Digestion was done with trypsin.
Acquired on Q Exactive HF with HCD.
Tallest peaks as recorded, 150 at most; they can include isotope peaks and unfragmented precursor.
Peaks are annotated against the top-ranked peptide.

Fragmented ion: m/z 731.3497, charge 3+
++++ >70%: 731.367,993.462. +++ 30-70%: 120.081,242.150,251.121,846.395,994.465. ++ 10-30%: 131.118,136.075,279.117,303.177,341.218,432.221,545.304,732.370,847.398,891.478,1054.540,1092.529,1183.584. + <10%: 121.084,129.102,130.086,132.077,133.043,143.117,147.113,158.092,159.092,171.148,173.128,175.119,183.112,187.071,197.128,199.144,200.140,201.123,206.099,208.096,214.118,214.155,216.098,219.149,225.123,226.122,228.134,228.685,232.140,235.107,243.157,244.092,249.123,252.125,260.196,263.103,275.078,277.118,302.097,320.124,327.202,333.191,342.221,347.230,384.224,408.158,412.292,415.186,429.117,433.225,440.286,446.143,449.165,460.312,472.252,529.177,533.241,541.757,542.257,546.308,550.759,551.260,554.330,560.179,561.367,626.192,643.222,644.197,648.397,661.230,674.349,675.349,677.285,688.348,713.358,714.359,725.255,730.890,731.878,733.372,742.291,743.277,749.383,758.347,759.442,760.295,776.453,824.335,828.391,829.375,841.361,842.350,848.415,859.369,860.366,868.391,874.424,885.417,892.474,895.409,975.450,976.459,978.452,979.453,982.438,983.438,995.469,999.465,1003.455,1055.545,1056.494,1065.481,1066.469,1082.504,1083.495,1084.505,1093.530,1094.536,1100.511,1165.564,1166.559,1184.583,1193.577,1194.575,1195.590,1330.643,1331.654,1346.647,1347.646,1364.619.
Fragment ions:
- 175.119: y1 +R
- 232.140: y2 +G
- 303.177: y3 +A
- 432.221: y4 +E
- 545.304: y5 +L
- 674.349: y6 +E
- 846.395: y8 +DG
- 993.462: y9 +F
- 1092.529: y10 +V
- 1193.577: y11 +T
- 242.150: b2 +LQ
- 341.218: b3 +V
- 440.286: b4 +V
- 554.330: b5 +N
- 714.359: b6 +C[+57.0215]
- 885.417: b8 +NG
- 999.465: b9 +N
- 1100.511: b10 +T
- 1346.647: b12 +VF
- 158.092: y1-NH3
- 713.358: y7-H2O
- 829.375: y8-NH3
- 975.450: y9-H2O
- 225.123: b2-NH3
- 868.391: b8-NH3
- 982.438: b9-NH3
- 1082.504: b10-H2O
- 214.155: a2
- 412.292: a4
- 171.148: VV-CO internal
- 173.128: TV-CO internal
- 183.112: TV-H2O internal
- 187.071: GE internal
- 199.144: VV internal
- 200.140: QV-CO internal
- 201.123: TV internal
- 214.118: VN internal
- 216.098: NT internal
- 228.134: QV internal
- 235.107: FD-CO internal
- 263.103: FD internal
- 275.078: NC[+57.0215] internal
- 302.097: DGE internal
- 320.124: FDG internal
- 327.202: QVV internal
- 446.143: NC[+57.0215]NG internal
- 449.165: FDGE internal
- 120.081: immonium F
- 133.043: immonium C(cam)
- 121.084: immonium F iso1
- 342.221: b3 iso1
- 433.225: y4 iso1
- 546.308: y5 iso1
- 675.349: y6 iso1
- 847.398: y8 iso1
- 976.459: y9-H2O iso1
- 983.438: b9-NH3 iso1
- 994.465: y9 iso1
- 995.469: y9 iso2
- 1093.530: y10 iso1
- 1094.536: y10 iso2
- 1194.575: y11 iso1
- 1347.646: b12 iso1
Leading candidate: LQVVNC[+57.0215]NGNTVFDGELEAGR [99%]
Molecular formula: C91H146N28O33S